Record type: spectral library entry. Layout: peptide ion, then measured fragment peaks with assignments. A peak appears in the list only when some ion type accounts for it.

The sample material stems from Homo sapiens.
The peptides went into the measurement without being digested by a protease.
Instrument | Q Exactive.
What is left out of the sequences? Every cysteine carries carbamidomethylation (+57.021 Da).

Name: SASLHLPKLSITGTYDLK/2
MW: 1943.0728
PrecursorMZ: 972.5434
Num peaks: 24
129.103 1 y1-H2O
147.113 2 y1
223.156 1 internal LH-CO
246.108 2 b3
251.150 3 internal LH
260.197 4 y2
375.223 1 y3
468.257 6 a5
478.240 2 b5-H2O
496.252 12 b5
581.342 5 a6
591.325 3 b6-H2O
609.336 17 b6
696.359 1 y6
797.400 2 y7
997.517 3 y9
1110.605 2 y10
1317.733 2 y12-H2O
1335.753 31 y12
1448.842 5 y13
1585.881 4 y14
1684.895 9 b16
1797.961 2 b17
1944.074 100 parent
How sure: 0.99